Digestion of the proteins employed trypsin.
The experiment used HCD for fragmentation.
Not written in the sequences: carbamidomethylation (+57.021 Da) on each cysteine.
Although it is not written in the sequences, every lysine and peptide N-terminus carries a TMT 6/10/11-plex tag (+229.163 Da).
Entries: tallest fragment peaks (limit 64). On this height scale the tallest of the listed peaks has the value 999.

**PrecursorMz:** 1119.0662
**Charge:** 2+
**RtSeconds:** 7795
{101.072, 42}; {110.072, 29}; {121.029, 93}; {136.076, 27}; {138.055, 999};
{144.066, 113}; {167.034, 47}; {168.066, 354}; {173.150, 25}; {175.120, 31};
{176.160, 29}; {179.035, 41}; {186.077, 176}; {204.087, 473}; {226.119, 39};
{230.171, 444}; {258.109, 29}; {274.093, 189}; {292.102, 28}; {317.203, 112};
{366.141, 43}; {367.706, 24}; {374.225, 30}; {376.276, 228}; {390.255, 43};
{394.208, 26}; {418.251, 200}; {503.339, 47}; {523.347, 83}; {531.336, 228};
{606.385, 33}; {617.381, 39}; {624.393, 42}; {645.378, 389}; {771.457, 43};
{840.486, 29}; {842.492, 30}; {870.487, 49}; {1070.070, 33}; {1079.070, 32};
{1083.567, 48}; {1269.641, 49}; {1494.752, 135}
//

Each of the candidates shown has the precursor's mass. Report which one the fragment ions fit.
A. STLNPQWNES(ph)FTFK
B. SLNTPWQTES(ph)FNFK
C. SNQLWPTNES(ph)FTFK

Choice A, STLNPQWNES(ph)FTFK.

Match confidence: 99%
Identified fragments: 101.07 imm Q, 230.17 whole tag, 317.20 b1, 376.28 y1, 390.26 a2, 418.25 b2, 503.34 a3, 523.35 y2, 531.34 b3, 606.39 y3-H2O, 617.38 a4, 624.39 y3, 645.38 b4, 771.46 y4, 840.49 y5-H3PO4, 842.49 a6, 870.49 b6, 1070.07 precursor-H3PO4++, 1083.57 y7-H3PO4, 1269.64 y8-H3PO4, 1494.75 y10-H3PO4